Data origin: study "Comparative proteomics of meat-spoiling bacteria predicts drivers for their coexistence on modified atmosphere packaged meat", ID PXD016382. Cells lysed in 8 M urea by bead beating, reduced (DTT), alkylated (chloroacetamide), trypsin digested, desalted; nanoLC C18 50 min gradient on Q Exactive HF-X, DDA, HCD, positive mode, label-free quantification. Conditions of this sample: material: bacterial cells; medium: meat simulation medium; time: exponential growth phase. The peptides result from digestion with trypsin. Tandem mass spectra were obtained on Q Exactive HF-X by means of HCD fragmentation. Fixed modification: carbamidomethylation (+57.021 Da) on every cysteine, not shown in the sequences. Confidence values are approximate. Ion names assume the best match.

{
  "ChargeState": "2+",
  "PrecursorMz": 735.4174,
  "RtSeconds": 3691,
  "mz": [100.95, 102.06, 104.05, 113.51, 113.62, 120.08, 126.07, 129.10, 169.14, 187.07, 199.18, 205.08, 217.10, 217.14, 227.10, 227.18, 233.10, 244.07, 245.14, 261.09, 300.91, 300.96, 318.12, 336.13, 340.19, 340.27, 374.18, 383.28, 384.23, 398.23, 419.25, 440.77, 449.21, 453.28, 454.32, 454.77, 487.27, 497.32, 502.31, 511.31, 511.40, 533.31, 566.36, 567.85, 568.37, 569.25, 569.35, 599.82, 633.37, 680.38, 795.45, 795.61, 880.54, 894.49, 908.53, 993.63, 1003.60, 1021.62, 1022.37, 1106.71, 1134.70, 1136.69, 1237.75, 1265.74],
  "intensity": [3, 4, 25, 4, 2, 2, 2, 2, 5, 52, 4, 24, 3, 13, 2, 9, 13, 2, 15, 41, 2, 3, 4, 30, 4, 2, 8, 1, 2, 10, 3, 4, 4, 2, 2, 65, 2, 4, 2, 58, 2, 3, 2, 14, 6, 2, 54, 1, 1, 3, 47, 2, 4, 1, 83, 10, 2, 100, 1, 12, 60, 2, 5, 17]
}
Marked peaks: y2 +EG at 205.08, y3 +M at 336.13, y4 +L at 449.21, b3 +RLL at 383.28, b4 +A at 454.32, b5 +D at 569.35, b7 +PE at 795.45, b7^2 at 398.23, b8 +L at 908.53, b8^2 at 454.77, b9 +L at 1021.62, b9^2 at 511.31, b10 +L at 1134.70, b10^2 at 567.85, b11 +M at 1265.74, b11^2 at 633.37, y2-H2O at 187.07, y3-H2O at 318.12, b9-H2O at 1003.60, b9-H2O^2 at 502.31, a8 at 880.54, a9 at 993.63, a10 at 1106.71, a11 at 1237.75, LL-CO internal at 199.18, LM-CO internal at 217.14, PE internal at 227.10, LL internal at 227.18, ME-CO internal at 233.10, LM internal at 245.14, ME internal at 261.09, PEL internal at 340.19, LLL internal at 340.27, LME internal at 374.18, PELL internal at 453.28, PELLL internal at 566.36, imm(E) at 102.06, imm(M) at 104.05
Proposed sequence: RLLADPELLLMEG 99%
Modified residues: none; Molecular formula: C65H112N16O20S; Calculated mass: 1468.7960 Da; Precursor mass error: +16.5 ppm; Matched intensity: 92%; Cleavages seen: 8 of 12; Neutral mass: 1468.820 Da; Residues whose order the peaks leave open: R1-L3, P6-E7, E12-G13